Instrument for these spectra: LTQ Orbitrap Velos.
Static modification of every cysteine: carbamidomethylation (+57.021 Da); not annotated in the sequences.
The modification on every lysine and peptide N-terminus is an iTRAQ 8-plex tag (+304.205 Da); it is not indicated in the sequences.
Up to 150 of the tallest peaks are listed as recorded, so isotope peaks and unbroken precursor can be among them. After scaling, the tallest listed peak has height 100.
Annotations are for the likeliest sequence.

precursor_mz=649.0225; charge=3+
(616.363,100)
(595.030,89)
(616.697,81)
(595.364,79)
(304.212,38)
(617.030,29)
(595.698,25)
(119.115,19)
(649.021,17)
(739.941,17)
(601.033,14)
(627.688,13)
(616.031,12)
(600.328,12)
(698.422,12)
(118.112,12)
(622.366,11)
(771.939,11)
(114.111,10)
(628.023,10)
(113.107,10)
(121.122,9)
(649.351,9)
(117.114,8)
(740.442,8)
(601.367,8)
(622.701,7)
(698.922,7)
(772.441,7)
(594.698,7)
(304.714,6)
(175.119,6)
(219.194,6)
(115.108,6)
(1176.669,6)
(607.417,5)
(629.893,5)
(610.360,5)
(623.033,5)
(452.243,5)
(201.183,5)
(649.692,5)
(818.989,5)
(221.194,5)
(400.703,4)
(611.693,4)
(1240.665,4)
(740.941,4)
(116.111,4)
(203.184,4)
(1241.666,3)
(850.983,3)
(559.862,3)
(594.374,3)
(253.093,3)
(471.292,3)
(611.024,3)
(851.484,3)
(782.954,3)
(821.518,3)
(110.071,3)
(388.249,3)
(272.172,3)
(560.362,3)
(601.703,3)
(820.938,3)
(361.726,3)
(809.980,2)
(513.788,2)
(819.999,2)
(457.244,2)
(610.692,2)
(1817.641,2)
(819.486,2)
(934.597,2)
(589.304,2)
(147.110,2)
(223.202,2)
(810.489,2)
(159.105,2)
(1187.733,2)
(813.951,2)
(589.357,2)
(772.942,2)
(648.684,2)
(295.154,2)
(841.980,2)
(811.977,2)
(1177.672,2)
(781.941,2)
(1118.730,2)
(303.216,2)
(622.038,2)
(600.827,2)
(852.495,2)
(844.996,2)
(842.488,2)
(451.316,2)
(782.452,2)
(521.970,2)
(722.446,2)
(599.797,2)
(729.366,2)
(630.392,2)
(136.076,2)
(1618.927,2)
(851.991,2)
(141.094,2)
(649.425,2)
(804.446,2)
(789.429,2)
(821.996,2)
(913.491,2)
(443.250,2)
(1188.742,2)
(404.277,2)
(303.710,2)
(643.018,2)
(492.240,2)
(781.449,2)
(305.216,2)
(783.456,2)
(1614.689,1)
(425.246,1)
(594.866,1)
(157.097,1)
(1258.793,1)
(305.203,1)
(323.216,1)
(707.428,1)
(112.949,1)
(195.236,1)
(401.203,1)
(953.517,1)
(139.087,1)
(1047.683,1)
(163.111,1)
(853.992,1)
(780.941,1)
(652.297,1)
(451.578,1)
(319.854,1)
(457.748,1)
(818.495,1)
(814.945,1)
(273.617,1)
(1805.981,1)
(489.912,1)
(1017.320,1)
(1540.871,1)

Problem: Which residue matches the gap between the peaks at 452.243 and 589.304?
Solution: The gap amounts to 137.061; the matching residue is histidine (H) at residue mass 137.059.

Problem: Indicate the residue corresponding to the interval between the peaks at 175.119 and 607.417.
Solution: Taking the difference yields 432.298, in agreement with lysine (K) with an iTRAQ 8-plex tag, residue mass 432.300.

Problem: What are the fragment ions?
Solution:
- y1 +R, 175.12
- y2 +K, 607.42
- y2^2+, 304.21
- y3 +D, 722.45
- y3^2+, 361.73
- y4 +V, 821.52
- y5 +L, 934.60
- y6 +L, 1047.68
- y7 +A, 1118.73
- y7^2+, 559.86
- b1 +M[+15.9949], 452.24
- b2 +H, 589.30
- b2^2+, 295.15
- y8-H3PO4, 1187.73
- y8-H3PO4^2+, 594.37
- y9-H3PO4, 1258.79
- y9-H3PO4^2+, 629.89
- y10-H3PO4^2+, 698.42
- b4-H3PO4, 729.37
- b5-H3PO4^2+, 400.70
- b6-H3PO4, 913.49
- b6-H3PO4^2+, 457.24
- b7-H3PO4^2+, 513.79
- b9-H3PO4, 1240.67
- precursor-H3PO4^3+, 616.36
- precursor-CH4SO^3+, 627.69
- precursor-H2O^3+, 643.02
- precursor^3+, 649.02
- immonium H, 110.07
- whole tag, 305.22
- reporter, 113.11
- reporter, 114.11
- reporter, 115.11
- reporter, 116.11
- reporter, 117.11
- reporter, 118.11
- reporter, 119.12
- reporter, 121.12
- y2^2+ iso1, 304.71
- b5-H3PO4^2+ iso1, 401.20
- b6-H3PO4^2+ iso1, 457.75
- y7^2+ iso1, 560.36
- y8-H3PO4^2+ iso1, 594.87
- precursor-H3PO4^3+ iso1, 616.70
- precursor-H3PO4^3+ iso2, 617.03
- precursor-CH4SO^3+ iso1, 628.02
- y9-H3PO4^2+ iso1, 630.39
- precursor^3+ iso1, 649.35
- precursor^3+ iso2, 649.69
- y10-H3PO4^2+ iso1, 698.92
- y8-H3PO4 iso1, 1188.74
- b9-H3PO4 iso1, 1241.67

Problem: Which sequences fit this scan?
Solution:
  M[+15.9949]HAS[+79.9663]ALLVDKR 99%

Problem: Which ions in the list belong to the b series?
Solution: b1 and b2.

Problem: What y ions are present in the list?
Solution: y1, y2, y3, y4, y5, y6 and y7.

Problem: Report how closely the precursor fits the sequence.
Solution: Since the calculated m/z is 649.0232, the error works out to -1.1 ppm.